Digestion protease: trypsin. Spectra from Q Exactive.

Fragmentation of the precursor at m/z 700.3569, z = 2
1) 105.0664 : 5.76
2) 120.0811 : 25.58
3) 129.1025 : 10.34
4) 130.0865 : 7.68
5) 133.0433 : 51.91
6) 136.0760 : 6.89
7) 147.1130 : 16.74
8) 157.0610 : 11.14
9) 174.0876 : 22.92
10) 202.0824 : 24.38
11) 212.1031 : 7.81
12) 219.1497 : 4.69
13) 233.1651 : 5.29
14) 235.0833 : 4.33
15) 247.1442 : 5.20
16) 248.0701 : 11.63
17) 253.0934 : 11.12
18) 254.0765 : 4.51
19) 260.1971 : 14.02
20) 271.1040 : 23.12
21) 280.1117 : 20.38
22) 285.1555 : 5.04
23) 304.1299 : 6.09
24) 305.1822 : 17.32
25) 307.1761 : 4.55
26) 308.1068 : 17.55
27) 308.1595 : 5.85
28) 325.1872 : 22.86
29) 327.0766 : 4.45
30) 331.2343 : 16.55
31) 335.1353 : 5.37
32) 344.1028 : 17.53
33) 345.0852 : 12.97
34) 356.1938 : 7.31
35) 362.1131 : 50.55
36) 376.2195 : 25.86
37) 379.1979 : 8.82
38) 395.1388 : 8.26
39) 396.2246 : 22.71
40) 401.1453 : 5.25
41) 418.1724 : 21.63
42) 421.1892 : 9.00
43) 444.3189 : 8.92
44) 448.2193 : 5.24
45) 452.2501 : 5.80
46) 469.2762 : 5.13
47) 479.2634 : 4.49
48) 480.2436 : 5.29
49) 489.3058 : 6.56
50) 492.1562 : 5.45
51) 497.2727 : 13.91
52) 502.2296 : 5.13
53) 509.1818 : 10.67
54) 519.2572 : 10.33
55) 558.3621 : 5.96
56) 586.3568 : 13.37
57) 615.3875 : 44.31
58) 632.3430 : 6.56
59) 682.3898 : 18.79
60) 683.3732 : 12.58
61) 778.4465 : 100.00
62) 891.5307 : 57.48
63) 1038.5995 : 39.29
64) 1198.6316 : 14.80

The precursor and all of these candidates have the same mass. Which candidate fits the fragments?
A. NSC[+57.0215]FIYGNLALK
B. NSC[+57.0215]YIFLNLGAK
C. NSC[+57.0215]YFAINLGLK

Chosen: A (NSC[+57.0215]FIYGNLALK).

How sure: high, 99%
Ion assignments: y1 +K at 147.1130, y2 +L at 260.1971, y3 +A at 331.2343, y4 +L at 444.3189, y5 +N at 558.3621, y6 +G at 615.3875, y7 +Y at 778.4465, y8 +I at 891.5307, y9 +F at 1038.5995, y10 +C[+57.0215] at 1198.6316, b2 +NS at 202.0824, b3 +C[+57.0215] at 362.1131, b4 +F at 509.1818, y1-H2O at 129.1025, y1-NH3 at 130.0865, b3-H2O at 344.1028, b3-NH3 at 345.0852, b4-NH3 at 492.1562, a2 at 174.0876, internal SC[+57.0215] at 248.0701, internal C[+57.0215]F-CO at 280.1117, internal GNL at 285.1555, internal C[+57.0215]F at 308.1068, internal YGN at 335.1353, internal GNLA at 356.1938, internal SC[+57.0215]F at 395.1388, internal C[+57.0215]FI at 421.1892, internal IYGN at 448.2193, imm F at 120.0811, imm C(cam) at 133.0433, imm Y at 136.0760